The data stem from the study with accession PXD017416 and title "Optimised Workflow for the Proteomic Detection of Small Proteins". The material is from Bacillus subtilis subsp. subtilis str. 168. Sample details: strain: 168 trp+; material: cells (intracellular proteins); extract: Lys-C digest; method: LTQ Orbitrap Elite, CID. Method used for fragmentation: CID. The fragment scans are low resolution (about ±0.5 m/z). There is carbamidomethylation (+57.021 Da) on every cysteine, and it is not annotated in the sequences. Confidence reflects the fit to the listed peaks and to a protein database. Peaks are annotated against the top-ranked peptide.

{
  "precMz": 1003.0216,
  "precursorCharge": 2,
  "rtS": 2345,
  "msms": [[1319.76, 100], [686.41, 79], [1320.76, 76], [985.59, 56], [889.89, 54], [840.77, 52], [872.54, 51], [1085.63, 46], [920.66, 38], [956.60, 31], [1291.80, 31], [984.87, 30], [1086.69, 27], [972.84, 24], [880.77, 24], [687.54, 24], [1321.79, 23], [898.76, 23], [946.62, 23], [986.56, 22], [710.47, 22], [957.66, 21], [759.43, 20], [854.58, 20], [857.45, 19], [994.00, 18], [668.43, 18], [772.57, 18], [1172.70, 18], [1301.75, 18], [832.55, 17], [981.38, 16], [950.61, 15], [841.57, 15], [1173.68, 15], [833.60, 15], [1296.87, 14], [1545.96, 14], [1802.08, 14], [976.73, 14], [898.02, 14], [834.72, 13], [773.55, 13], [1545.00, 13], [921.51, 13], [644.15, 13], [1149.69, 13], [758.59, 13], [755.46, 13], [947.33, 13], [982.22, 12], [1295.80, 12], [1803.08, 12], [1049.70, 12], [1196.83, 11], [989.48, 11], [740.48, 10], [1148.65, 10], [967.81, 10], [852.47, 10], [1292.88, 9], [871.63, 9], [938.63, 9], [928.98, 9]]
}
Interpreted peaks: 668.43: y7-H2O, 686.41: y7, 687.54: y7+i, 710.47: b6, 840.77: y15^2, 857.45: b7, 898.02: y16^2, 920.66: y9, 921.51: y9+i, 938.63: b8-H2O, 946.62: y17^2, 956.60: b8, 957.66: b8+i, 994.00: precursor-H2O^2, 1049.70: y10, 1085.63: b9, 1086.69: b9+i, 1148.65: y11, 1172.70: b10, 1173.68: b10+i, 1295.80: y12, 1301.75: b11-H2O, 1319.76: b11, 1320.76: b11+i, 1802.08: b16, 1803.08: b16+i
Possible sequences:
1) IPDRVEFVESFPQTGVGK [99%]
Mods: none
Molecular formula: C91H141N23O28
Protein match: 2,3-dihydroxybenzoate-AMP ligase (dhbE, P40871)
Residues: 502-519
Residues the ladder does not order: R4-E6, P12-V16, G17-K18